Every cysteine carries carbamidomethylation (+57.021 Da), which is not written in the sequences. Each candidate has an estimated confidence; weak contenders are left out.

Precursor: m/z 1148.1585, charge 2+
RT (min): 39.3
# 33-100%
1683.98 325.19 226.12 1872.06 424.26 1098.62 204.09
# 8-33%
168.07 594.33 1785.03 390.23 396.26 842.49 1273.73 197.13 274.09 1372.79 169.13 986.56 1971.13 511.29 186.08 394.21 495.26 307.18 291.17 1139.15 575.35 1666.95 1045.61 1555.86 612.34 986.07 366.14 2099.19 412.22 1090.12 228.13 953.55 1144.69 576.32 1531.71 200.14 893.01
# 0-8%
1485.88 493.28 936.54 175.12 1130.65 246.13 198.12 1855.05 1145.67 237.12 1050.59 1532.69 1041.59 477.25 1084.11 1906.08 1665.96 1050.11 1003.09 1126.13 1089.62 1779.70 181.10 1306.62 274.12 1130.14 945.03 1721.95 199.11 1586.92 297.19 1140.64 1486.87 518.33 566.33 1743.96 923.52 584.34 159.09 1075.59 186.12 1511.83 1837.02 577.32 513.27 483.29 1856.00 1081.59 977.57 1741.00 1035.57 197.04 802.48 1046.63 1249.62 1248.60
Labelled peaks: y3 (291.17), y4 (390.23), y5 (518.33), y6 (575.35), y8 (802.48), y10 (1045.61), y11 (1144.69), y12 (1273.73), y13 (1372.79), y14 (1485.88), y15 (1586.92), y16 (1683.98), y16^2 (842.49), y17 (1785.03), y17^2 (893.01), y18 (1872.06), y18^2 (936.54), y19 (1971.13), y19^2 (986.07), y20 (2099.19), y20^2 (1050.11), y21^2 (1098.62), b2 (197.13), b3 (325.19), b4 (424.26), b5 (511.29), b6 (612.34), b9 (923.52), b18 (1906.08), b18^2 (953.55), b19^2 (1003.09), y16-H2O (1665.96), y16-NH3 (1666.95), y18-NH3 (1855.05), y19-NH3^2 (977.57), y20-NH3^2 (1041.59), y21-H2O^2 (1089.62), y21-NH3^2 (1090.12), b3-H2O (307.18), b5-H2O (493.28), b6-H2O (594.33), b18-NH3^2 (945.03), a2 (169.13), a3 (297.19), a4 (396.26), a5 (483.29), a6 (584.34), precursor-H2O^2 (1139.15), internal-TP-H2O (181.10), internal-GK (186.12), internal-PQ-CO (198.12), internal-TP (199.11), internal-QV-CO (200.14), internal-PQ (226.12), internal-QV (228.13), internal-PQVS (412.22), internal-PQVST (513.27)
Possible identities: {"VPQVSTPTLVEVSRNLGKVGSK": "firm"}
Theoretical neutral mass: 2294.2958 Da
Precursor error: +2.9 ppm
Share of listed intensity explained: 73%
Protein: Albumin (ALB, P02768)
Residues: 439-460
Species: Homo sapiens
Observed mass: 2294.302 Da
Stretches of unproven order: S13-R14, N15-L16, G20-K22

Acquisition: The specimen is from Homo sapiens. Conditions of this sample: strain: primary adipose-derived stem cells; medium: StemPro E8 serum- and albumin-free medium; time: 24 h preconditioning; method: nanoUPLC C18 reversed phase, Q Exactive Plus, positive mode, label-free. The digestion used trypsin. Fragment ions were generated by HCD.